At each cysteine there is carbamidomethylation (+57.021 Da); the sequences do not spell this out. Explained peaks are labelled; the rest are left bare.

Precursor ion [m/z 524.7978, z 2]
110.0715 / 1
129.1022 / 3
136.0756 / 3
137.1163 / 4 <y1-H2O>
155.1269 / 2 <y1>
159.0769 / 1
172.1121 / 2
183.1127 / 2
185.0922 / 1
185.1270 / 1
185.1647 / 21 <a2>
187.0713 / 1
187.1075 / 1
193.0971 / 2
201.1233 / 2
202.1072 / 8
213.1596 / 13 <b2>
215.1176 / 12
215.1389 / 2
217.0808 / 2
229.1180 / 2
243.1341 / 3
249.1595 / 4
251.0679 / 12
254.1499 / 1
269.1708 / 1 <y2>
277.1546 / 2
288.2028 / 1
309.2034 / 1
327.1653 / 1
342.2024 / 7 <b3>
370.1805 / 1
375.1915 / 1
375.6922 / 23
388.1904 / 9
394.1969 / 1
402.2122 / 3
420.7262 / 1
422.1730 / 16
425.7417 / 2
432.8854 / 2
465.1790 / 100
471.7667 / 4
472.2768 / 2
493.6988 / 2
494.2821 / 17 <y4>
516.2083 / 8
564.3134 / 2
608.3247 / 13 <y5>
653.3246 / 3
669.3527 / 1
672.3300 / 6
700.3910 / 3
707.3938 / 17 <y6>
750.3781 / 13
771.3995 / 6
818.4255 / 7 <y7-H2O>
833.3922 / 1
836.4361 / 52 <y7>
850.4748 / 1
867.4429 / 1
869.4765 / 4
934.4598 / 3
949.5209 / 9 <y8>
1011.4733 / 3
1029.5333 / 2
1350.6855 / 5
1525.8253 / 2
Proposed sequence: VLEVNPQNK(+8) (confidence 99%)
Molecular formula: C39[13C]6H77N11[15N]2O15 | Monoisotopic mass: 1047.5804 Da | Error: +0.6 ppm | Explained intensity: 35% | Bonds covered: 7 of 8 | Source protein: Peptidyl-prolyl cis-trans isomerase FKBP5 (FKBP5, Q13451) | Taxon: Homo sapiens | Precursor neutral mass: 1047.581 Da

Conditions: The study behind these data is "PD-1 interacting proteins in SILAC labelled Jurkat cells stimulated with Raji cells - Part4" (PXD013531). The sample was taken from Homo sapiens. Experimental condition: strain: Jurkat T cells with heavy-labelled Raji B cells; material: PD-1-OST affinity-purified complexes from cell lysate; extract: Strep-Tactin affinity purification. Proteolysis: trypsin. Acquisition was done on Orbitrap Fusion Lumos. Where isotope peaks gave a fragment's charge, it was converted to its singly charged m/z.